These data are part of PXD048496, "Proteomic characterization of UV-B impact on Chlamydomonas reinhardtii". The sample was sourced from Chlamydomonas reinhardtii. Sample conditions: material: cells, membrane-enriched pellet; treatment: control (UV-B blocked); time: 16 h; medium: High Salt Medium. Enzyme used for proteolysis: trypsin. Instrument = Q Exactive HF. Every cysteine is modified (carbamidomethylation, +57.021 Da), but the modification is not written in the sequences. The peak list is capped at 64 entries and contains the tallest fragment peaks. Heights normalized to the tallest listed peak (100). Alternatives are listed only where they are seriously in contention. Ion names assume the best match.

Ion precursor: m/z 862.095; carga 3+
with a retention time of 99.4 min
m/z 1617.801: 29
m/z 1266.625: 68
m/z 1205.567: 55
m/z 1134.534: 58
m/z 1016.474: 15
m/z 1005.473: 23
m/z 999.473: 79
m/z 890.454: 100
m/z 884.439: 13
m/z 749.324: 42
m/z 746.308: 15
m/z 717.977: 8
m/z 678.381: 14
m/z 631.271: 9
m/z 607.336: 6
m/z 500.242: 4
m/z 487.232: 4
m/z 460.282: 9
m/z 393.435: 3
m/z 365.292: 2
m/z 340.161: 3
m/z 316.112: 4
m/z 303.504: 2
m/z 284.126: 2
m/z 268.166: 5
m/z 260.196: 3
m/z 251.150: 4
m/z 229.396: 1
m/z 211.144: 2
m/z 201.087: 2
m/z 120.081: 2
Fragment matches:
260.196 y2 +LK
460.282 y4 +AE
607.336 y5 +F
678.381 y6 +A
890.454 y8 +PD
1005.473 y9 +D
1134.534 y10 +E
1205.567 y11 +A
251.150 b2 +LH
884.439 b8
999.473 b9 +D
500.242 b9(2+)
1266.625 b12 +PLG
201.087 int(AE)
211.144 int(PL)
268.166 int(PLG)
284.126 int(PDA)
316.112 int(AED)
340.161 int(PGGQ)
487.232 int(PGGQF)
631.271 int(PDAFAE)
120.081 imm. F
Suggested sequence: LHPGGQFFDPLGLAEDPDAFAELK - 0.99
Formula: C120H174N28O36
Monoisotopic mass: 2583.2646 Da
Intensity explained: 80%
Bonds covered: 12 of 23
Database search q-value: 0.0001
Protein match: Chlorophyll a-b binding protein, chloroplastic (Lhcb3, Q9ZSJ4)
Precursor neutral mass: 2583.263 Da
Stretches of unproven order: L1-H2, P3-F8, P10-G12, P17-D18, A21-E22, L23-K24